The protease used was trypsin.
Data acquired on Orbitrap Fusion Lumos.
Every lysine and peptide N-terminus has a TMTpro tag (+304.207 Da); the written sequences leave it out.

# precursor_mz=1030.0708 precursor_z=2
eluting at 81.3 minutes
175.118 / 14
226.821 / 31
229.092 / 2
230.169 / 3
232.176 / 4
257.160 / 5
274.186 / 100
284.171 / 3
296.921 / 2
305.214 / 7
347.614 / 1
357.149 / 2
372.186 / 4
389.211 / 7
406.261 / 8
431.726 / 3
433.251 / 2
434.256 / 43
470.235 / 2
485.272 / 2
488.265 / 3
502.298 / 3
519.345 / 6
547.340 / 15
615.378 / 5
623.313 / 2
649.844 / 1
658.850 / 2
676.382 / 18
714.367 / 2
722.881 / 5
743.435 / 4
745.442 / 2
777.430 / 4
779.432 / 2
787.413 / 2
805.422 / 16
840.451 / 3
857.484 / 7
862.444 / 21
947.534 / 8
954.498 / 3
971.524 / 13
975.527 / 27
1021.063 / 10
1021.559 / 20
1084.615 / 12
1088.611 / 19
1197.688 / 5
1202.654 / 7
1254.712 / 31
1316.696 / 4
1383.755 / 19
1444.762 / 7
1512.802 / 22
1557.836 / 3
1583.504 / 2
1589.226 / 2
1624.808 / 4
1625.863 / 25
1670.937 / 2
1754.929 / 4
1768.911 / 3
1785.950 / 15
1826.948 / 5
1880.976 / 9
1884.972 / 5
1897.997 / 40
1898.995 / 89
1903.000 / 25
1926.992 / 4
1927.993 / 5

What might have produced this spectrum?
EIEEGLINNQILDVR
Probability: 99%

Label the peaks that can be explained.
175.118 → y1
274.186 → y2
389.211 → y3
502.298 → y4
615.378 → y5
743.435 → y6
857.484 → y7
971.524 → y8
1084.615 → y9
1197.688 → y10
1254.712 → y11
1383.755 → y12
1512.802 → y13
434.256 → b1
547.340 → b2
676.382 → b3
805.422 → b4
862.444 → b5
975.527 → b6
1088.611 → b7
1202.654 → b8
1316.696 → b9
1444.762 → b10
1557.836 → b11
1670.937 → b12
1785.950 → b13
257.160 → y2-NH3
372.186 → y3-NH3
485.272 → y4-NH3
840.451 → y7-NH3
954.498 → y8-NH3
787.413 → b4-H2O
1768.911 → b13-NH3
406.261 → a1
519.345 → a2
777.430 → a4
947.534 → a6
1021.063 → p-H2O^2
1021.559 → p-NH3^2
229.092 → NN internal
357.149 → NNQ internal
470.235 → INNQ internal
305.214 → intact tag

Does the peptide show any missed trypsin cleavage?
There are none.

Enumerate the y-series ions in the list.
y1, y2, y3, y4, y5, y6, y7, y8, y9, y10, y11, y12 and y13.

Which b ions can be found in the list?
b1, b2, b3, b4, b5, b6, b7, b8, b9, b10, b11, b12 and b13.

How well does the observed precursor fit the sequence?
With a calculated m/z of 1030.0714, the error comes to -0.5 ppm.